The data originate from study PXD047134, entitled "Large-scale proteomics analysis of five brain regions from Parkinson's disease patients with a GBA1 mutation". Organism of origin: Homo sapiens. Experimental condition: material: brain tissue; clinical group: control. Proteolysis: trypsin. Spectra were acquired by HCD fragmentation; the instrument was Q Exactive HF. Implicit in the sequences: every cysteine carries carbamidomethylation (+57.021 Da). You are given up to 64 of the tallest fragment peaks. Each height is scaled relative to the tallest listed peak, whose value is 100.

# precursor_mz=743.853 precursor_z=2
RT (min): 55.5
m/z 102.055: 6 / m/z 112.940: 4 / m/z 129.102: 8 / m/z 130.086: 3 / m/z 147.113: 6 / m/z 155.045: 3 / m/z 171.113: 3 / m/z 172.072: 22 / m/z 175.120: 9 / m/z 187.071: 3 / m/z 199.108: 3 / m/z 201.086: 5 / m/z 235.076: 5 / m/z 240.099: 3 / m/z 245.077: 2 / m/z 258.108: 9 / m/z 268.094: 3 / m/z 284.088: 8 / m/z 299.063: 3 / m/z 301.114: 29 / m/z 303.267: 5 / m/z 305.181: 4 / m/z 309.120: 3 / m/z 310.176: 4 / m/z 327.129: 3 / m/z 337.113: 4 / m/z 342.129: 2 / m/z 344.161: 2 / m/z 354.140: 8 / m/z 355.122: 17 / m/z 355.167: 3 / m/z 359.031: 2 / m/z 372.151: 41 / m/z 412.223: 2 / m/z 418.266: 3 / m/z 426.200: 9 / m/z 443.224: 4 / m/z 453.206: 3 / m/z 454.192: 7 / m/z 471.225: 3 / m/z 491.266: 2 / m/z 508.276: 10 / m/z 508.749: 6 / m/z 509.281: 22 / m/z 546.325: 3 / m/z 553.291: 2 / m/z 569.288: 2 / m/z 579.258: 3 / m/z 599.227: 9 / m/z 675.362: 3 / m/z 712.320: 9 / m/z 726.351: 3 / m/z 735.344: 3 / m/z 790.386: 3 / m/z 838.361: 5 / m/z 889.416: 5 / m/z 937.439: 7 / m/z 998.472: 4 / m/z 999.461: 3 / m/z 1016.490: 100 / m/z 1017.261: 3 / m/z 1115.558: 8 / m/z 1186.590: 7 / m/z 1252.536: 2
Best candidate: NGEAVPEDEQISAK
Reliability: very strong, 99%
Runners-up: none in contention
Mods: none
Elemental formula: C61H99N17O26
Taxon: Homo sapiens
Measured neutral mass: 1485.691 Da
Peak assignments: [(102.055, "imm(E)"), (129.102, "y1-H2O"), (130.086, "y1-NH3"), (147.113, "y1"), (155.045, "b2-NH3"), (171.113, "int AV"), (172.072, "b2"), (187.071, "int GE"), (201.086, "int EA"), (240.099, "int EQ-H2O"), (245.077, "int ED"), (258.108, "int EQ"), (284.088, "b3-NH3"), (301.114, "b3"), (305.181, "y3"), (342.129, "int PED"), (354.140, "b4-H2O"), (355.122, "b4-NH3"), (372.151, "b4"), (418.266, "y4"), (443.224, "a5"), (453.206, "b5-H2O"), (454.192, "b5-NH3"), (471.225, "b5"), (508.749, "y9^2"), (546.325, "y5"), (599.227, "int PEDEQ"), (675.362, "y6"), (712.320, "int PEDEQI"), (735.344, "prec-NH3^2"), (998.472, "y9-H2O"), (999.461, "y9-NH3"), (1016.490, "y9"), (1115.558, "y10"), (1186.590, "y11"), (1252.536, "b12-NH3")]